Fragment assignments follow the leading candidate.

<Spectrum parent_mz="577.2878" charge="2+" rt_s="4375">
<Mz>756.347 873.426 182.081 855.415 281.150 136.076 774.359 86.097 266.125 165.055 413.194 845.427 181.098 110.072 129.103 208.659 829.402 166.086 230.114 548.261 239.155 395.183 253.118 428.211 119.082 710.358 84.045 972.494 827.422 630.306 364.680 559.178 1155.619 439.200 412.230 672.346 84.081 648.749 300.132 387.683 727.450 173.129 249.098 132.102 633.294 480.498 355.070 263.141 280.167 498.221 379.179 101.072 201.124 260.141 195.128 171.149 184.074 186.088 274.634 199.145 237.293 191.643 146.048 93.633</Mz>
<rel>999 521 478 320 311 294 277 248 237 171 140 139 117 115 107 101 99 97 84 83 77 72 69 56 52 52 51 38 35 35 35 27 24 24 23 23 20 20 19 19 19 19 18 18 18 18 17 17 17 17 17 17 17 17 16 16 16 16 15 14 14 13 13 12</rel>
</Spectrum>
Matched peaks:
- 756.347: b6-18
- 873.426: b7
- 182.081: y1
- 855.415: b7-18
- 281.150: y2
- 136.076: immonium Y
- 774.359: b6
- 266.125: b2
- 413.194: b3
- 845.427: a7
- 110.072: immonium H
- 395.183: b3-18
- 428.211: b7-18^2
- 84.045: immonium Q-17
- 972.494: b8
- 439.200: internal QFY
- 387.683: b6^2
- 173.129: internal TV-28
- 249.098: b2-17
- 263.141: y2-18
- 101.072: immonium Q
- 201.124: internal TV
- 171.149: internal VV-28
- 199.145: internal VV
Peptide call: HQFYPTVVY
Match confidence: confident
Mass error: +0.6 ppm; Bond coverage: 5 of 8; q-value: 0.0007; Observed mass: 1152.561 Da

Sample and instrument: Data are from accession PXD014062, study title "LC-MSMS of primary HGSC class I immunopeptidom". Sample organism: Homo sapiens. Sample details: material: ovarian tumor tissue; clinical group: high-grade serous ovarian carcinoma; extract: MHC class I immunoprecipitated peptides (W6/32). There was no protease digestion in this experiment. Source instrument: Q Exactive HF.